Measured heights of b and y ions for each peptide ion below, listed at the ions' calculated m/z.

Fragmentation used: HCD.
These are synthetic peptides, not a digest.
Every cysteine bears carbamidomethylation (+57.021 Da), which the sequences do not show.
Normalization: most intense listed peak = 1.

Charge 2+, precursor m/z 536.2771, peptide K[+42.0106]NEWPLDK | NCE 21
[147.11,0.16] (y1)
[262.14,0.22] (y2)
[285.16,0.46] (b2)
[375.22,0.06] (y3)
[414.20,0.41] (b3)
[472.28,1.00] (y4)
[600.28,0.51] (b4)
[658.36,0.34] (y5)
[697.33,0.03] (b5)
[787.40,0.50] (y6)
[810.41,0.09] (b6)
[901.44,0.22] (y7)
[925.44,0.12] (b7)

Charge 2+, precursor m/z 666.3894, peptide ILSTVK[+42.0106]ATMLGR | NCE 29
[175.12,0.05] (y1)
[227.18,0.35] (b2)
[232.14,0.13] (y2)
[314.21,0.09] (b3)
[345.22,0.10] (y3)
[409.73,0.06] (y7++)
[459.27,0.13] (y8++)
[476.26,0.10] (y4)
[509.79,0.07] (y9++)
[553.31,0.07] (y10++)
[577.31,0.26] (y5)
[609.85,0.02] (y11++)
[648.35,0.62] (y6)
[818.46,0.84] (y7)
[917.52,0.27] (y8)
[1018.57,0.27] (y9)
[1105.60,1.00] (y10)
[1218.69,0.06] (y11)

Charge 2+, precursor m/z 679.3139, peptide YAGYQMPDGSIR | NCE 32
[175.12,0.08] (y1)
[235.11,0.28] (b2)
[288.20,0.02] (y2)
[292.13,0.46] (b3)
[322.67,0.06] (y6++)
[388.19,0.01] (y7++)
[432.26,0.40] (y4)
[452.22,0.01] (y8++)
[455.19,0.03] (b4)
[547.28,0.06] (y5)
[583.25,0.04] (b5)
[644.34,1.00] (y6)
[714.29,0.02] (b6)
[775.38,0.57] (y7)
[903.44,0.36] (y8)
[1066.50,0.08] (y9)
[1123.52,0.35] (y10)
[1194.56,0.06] (y11)

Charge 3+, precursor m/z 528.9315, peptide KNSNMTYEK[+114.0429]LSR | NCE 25
[175.12,0.16] (y1)
[243.15,0.06] (b2)
[262.15,0.59] (y2)
[309.19,0.27] (y4++)
[338.66,0.21] (b6++)
[373.71,0.17] (y5++)
[375.24,0.74] (y3)
[444.22,0.25] (b4)
[455.24,0.63] (y6++)
[505.77,0.15] (y7++)
[575.26,0.57] (b5)
[605.78,0.27] (b9++)
[617.37,0.95] (y4)
[662.32,0.13] (b10++)
[671.82,0.14] (y10++)
[676.31,0.66] (b6)
[728.85,0.23] (y11++)
[746.42,1.00] (y5)
[839.37,0.43] (b7)
[909.48,0.78] (y6)
[968.41,0.22] (b8)
[1010.53,0.16] (y7)

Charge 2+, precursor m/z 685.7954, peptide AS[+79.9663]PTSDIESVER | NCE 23
[175.12,0.05] (y1)
[239.04,0.07] (b2)
[304.16,0.05] (y2)
[403.23,0.02] (y3)
[437.14,0.01] (b4)
[490.26,0.12] (y4)
[566.78,1.00] (y10++)
[619.30,0.18] (y5)
[639.20,0.02] (b6)
[732.39,0.10] (y6)
[752.29,0.02] (b7)
[847.42,0.15] (y7)
[934.45,0.19] (y8)
[1035.50,0.09] (y9)
[1067.43,0.01] (b10)
[1132.55,0.12] (y10)

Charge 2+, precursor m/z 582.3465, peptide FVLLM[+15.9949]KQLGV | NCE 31
[118.09,0.05] (y1)
[175.11,0.20] (y2)
[247.14,1.00] (b2)
[288.19,0.05] (y3)
[360.23,0.31] (b3)
[402.74,0.17] (y7++)
[416.25,0.09] (y4)
[438.75,0.07] (b7++)
[459.28,0.22] (y8++)
[473.31,0.05] (b4)
[544.35,0.19] (y5)
[691.38,0.45] (y6)
[804.46,0.44] (y7)
[876.50,0.17] (b7)
[917.55,0.53] (y8)
[989.59,0.07] (b8)

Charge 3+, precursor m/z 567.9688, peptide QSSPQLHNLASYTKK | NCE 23
[147.11,0.13] (y1)
[216.10,0.27] (b2)
[275.21,0.03] (y2)
[303.13,0.08] (b3)
[313.68,0.08] (y5++)
[349.20,0.04] (y6++)
[376.26,0.04] (y3)
[400.18,0.03] (b4)
[462.76,0.03] (y8++)
[503.26,0.03] (b9++)
[531.29,0.22] (y9++)
[539.32,0.09] (y4)
[587.83,0.28] (y10++)
[626.35,0.45] (y5)
[651.86,0.17] (y11++)
[697.39,0.47] (y6)
[700.39,1.00] (y12++)
[714.35,0.10] (b13++)
[743.90,0.83] (y13++)
[778.38,0.12] (b7)
[787.42,0.52] (y14++)
[810.47,0.07] (y7)
[924.51,0.11] (y8)

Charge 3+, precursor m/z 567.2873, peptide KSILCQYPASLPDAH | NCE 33
[156.08,0.39] (y1)
[216.13,0.02] (b2)
[220.10,0.06] (y4++)
[227.11,0.34] (y2)
[301.67,0.06] (b5++)
[329.22,0.06] (b3)
[342.14,0.06] (y3)
[365.70,0.03] (b6++)
[404.20,0.23] (y8++)
[439.19,1.00] (y4)
[442.30,0.19] (b4)
[447.23,0.03] (b7++)
[485.74,0.02] (y9++)
[495.76,0.01] (b8++)
[552.28,0.09] (y5)
[602.33,0.13] (b5)
[639.31,0.21] (y6)
[710.35,0.15] (y7)
[730.39,0.33] (b6)
[807.40,0.34] (y8)
[893.45,0.18] (b7)

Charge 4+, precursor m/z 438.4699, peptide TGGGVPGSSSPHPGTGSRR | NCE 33
[159.08,0.16] (b2)
[175.12,0.18] (y1)
[216.10,0.08] (b3)
[273.12,0.28] (b4)
[289.82,0.01] (y8+++)
[322.17,0.01] (y9+++)
[365.70,0.42] (y7++)
[372.19,0.12] (b5)
[428.21,0.01] (y13+++)
[434.23,0.06] (y8++)
[460.56,0.28] (y14+++)
[475.27,0.01] (y4)
[482.76,0.26] (y9++)
[526.27,0.12] (y10++)
[569.79,0.17] (y11++)
[576.32,0.02] (y5)
[613.29,0.34] (b8)
[641.82,1.00] (y13++)
[690.34,0.39] (y14++)
[730.40,0.17] (y7)
[964.51,0.01] (y9)

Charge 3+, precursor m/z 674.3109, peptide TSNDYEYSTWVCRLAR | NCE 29
[175.12,0.08] (y1)
[189.09,0.20] (b2)
[387.72,0.02] (y6++)
[418.16,0.08] (b4)
[480.76,0.04] (y7++)
[531.29,0.06] (y8++)
[574.80,0.24] (y9++)
[656.33,0.70] (y10++)
[720.86,0.79] (y11++)
[802.39,0.76] (y12++)
[859.90,0.63] (y13++)
[916.92,1.00] (y14++)
[960.44,0.30] (y15++)